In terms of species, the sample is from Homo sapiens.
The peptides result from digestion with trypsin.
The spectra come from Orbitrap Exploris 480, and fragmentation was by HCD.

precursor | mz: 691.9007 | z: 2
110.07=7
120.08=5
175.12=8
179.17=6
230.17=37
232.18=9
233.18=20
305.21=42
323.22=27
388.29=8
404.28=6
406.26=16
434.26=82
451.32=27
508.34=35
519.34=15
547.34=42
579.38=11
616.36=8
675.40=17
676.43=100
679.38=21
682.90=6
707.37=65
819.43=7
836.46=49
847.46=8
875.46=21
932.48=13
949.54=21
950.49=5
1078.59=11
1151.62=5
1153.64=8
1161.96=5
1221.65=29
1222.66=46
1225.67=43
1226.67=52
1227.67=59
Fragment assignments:
- 451.32: y1
- 508.34: y2
- 579.38: y3
- 676.43: y4
- 836.46: y5
- 949.54: y6
- 434.26: b1
- 547.34: b2
- 707.37: b3
- 875.46: b5
- 932.48: b6
- 819.43: y5-NH3
- 406.26: a1
- 519.34: a2
- 679.38: a3
- 847.46: a5
- 682.90: precursor-H2O^2+
- 305.21: cleaved tag
First choice: (+304.21)-EIC(+57.02)PAGK(+304.21)
Probability correct: 99%
Formula: C48[13C]14H105N11[15N]4O17S; Intensity explained: 58%; Bond coverage: 6 of 6; Protein match: Latent-transforming growth factor beta-binding protein 3 (LTBP3, Q9NS15); Position in protein: 453-459; Organism: Homo sapiens; Precursor neutral mass: 1381.787 Da; Order not shown by the fragments: none